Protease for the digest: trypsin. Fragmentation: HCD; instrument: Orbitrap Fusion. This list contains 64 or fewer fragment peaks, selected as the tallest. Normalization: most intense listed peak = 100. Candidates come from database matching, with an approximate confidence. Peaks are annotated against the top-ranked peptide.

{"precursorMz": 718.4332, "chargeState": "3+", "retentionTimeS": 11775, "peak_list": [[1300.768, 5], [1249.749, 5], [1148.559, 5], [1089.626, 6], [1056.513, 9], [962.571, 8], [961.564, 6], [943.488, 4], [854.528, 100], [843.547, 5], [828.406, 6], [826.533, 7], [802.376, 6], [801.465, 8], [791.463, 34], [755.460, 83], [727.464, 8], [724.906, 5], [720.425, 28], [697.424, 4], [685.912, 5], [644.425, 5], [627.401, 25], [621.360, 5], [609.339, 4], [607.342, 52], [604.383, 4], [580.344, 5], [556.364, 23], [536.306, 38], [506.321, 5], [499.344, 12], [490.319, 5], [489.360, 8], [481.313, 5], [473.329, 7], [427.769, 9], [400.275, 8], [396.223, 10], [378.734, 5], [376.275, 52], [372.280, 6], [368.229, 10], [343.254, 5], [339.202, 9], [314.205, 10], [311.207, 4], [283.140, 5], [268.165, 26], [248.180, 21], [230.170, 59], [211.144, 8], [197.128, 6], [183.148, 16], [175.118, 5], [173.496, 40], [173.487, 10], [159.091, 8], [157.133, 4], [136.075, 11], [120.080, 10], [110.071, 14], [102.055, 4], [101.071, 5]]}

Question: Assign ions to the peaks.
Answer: 376.275 = y1 +K[TMT6plex]; 536.306 = y2 +C[Carbamidomethyl]; 607.342 = y3 +A; 720.425 = y4 +L; 791.463 = y5 +A; 961.564 = y7 +GI; 1089.626 = y9 +GA; 400.275 = b2 +[TMT6plex]-GI; 499.344 = b3 +V; 556.364 = b4 +G; 627.401 = b5 +A; 755.460 = b6 +Q; 854.528 = b7 +V; 1249.749 = b12; 372.280 = a2; 727.464 = a6; 826.533 = a7; 183.148 = int(PL-CO); 197.128 = int(VP); 211.144 = int(PL); 268.165 = int(PLG); 339.202 = int(PLGA); 396.223 = int(AQVP); 101.071 = imm Q; 230.170 = cleaved tag

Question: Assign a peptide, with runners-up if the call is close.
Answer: [TMT6plex]-GIVGAQVPLGAGIALAC[Carbamidomethyl]K[TMT6plex]
Estimated confidence: 0.99